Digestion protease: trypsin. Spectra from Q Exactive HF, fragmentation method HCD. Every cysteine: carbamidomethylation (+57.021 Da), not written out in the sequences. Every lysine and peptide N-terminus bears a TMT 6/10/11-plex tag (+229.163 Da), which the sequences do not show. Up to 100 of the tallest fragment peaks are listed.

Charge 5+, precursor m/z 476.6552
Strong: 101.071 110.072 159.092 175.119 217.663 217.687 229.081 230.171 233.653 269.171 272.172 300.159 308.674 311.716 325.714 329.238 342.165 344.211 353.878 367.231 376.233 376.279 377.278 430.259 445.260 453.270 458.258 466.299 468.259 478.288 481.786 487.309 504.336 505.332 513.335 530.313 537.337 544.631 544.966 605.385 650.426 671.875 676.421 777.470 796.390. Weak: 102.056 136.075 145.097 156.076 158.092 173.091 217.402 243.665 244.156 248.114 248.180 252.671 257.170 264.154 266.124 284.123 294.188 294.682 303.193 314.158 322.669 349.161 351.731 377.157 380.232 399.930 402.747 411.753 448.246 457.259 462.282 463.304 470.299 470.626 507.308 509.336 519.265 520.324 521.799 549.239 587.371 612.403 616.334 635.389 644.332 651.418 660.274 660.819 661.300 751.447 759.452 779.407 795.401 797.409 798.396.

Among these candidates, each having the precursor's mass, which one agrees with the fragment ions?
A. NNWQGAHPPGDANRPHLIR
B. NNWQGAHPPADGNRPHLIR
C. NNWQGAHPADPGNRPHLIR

Option C. How many b and y ions match? 9 for A, 10 for B and 13 for C.

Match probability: 0.99
Annotation: y9 2+ (530.313); imm H (110.072); imm W (159.092); y1 (175.119); cleaved tag (230.171); b2 (458.258); y12 2+ (671.875); y9 3+ (353.878); y8 2+ (481.786); b1 (344.211); a2 (430.259); y7 2+ (453.270); imm Q (101.071); internal GAH (266.124); b3 (644.332); y9-NH3 2+ (521.799); b10 2+ (660.819); internal PAD (284.123); y1-NH3 (158.092); y5 (635.389); a3 (616.334); b7 2+ (519.265); y12 3+ (448.246)